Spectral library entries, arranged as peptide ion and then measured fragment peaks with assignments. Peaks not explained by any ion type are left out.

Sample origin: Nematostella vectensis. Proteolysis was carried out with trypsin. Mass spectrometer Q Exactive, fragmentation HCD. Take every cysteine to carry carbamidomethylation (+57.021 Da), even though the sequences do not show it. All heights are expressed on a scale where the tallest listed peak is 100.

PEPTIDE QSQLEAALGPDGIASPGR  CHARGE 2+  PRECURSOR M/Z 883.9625
#1 (198.088 7) <b2-H2O+>
#2 (213.088 7) <int(PD)>
#3 (216.100 14) <b2+>
#4 (327.130 23) <b3-NH3+>
#5 (329.193 36) <y3+>
#6 (344.158 18) <b3+>
#7 (357.178 20) <int(DGIA)>
#8 (371.196 6) <int(QLE)>
#9 (416.226 26) <y4+>
#10 (440.217 21) <b4-NH3+>
#11 (487.267 15) <y5+>
#12 (569.260 14) <b5-NH3+>
#13 (640.302 14) <b6-NH3+>
#14 (657.378 30) <y7+>
#15 (710.354 6) <b7-H2O+>
#16 (711.335 15) <b7-NH3+>
#17 (728.361 7) <b7+>
#18 (841.440 14) <b8+>
#19 (869.453 32) <y9+>
#20 (874.947 11) <p-H2O++>
#21 (875.447 17) <p-NH3++>
#22 (926.475 100) <y10+>
#23 (1039.555 45) <y11+>
#24 (1110.598 41) <y12+>
#25 (1181.631 31) <y13+>
#26 (1310.682 23) <y14+>
#27 (1423.746 8) <y15+>
ID confidence: 99%